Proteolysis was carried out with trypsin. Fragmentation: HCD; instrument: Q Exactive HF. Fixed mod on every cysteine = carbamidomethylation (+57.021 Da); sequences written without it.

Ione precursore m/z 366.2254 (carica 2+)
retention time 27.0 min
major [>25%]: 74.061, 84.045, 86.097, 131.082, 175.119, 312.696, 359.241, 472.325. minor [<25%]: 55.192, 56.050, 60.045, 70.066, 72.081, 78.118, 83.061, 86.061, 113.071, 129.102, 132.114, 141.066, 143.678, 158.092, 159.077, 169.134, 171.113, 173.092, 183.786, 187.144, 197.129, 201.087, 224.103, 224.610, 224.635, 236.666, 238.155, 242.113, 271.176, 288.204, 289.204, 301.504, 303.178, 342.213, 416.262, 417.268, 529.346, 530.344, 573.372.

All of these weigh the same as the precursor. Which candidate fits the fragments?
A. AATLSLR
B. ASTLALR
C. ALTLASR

Candidate B.

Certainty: 99%
Peaks accounted for: 60.045 = immonium S; 74.061 = immonium T; 86.097 = immonium L/I; 131.082 = a2; 141.066 = b2-18; 158.092 = y1-17; 159.077 = b2; 175.119 = y1; 236.666 = y4^2+; 242.113 = b3-18; 271.176 = y2-17; 288.204 = y2; 342.213 = y3-17; 359.241 = y3; 472.325 = y4; 573.372 = y5